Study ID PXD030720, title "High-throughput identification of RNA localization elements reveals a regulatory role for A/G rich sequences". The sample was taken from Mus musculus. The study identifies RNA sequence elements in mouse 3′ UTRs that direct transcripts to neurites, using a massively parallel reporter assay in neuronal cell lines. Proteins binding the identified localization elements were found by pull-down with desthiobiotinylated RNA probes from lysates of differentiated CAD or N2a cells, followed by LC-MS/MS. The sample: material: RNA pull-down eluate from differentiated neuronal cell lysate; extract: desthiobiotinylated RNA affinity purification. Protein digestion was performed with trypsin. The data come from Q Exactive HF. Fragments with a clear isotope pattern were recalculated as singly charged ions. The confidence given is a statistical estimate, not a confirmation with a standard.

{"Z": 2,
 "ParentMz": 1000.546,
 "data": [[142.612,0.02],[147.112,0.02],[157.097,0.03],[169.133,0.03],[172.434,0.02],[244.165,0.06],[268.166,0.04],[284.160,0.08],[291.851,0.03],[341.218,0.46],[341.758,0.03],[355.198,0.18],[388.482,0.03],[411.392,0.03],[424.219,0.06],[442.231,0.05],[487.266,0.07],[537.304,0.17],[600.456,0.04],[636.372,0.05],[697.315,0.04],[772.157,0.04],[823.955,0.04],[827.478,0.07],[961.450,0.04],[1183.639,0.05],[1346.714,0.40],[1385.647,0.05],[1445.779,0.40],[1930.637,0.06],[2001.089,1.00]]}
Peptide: SPVASIVYELNPNFKPPK
Confidence: firm
Modified residues: none
Elemental formula: C94H146N22O26
Calculated mass: 1999.0779 Da
Bond coverage: 10 of 17
Measured neutral mass: 1999.077 Da
What each peak is:
147.112  y(1)
157.097  a(2)
244.165  y(2)
268.166  PVA internal
284.160  b(3)
341.218  y(3)
355.198  b(4)
424.219  b(5)-H2O
442.231  b(5)
487.266  PNFK internal
537.304  b(6)-H2O
636.372  b(7)-H2O
827.478  y(7)
1183.639  y(10)
1346.714  y(11)
1445.779  y(12)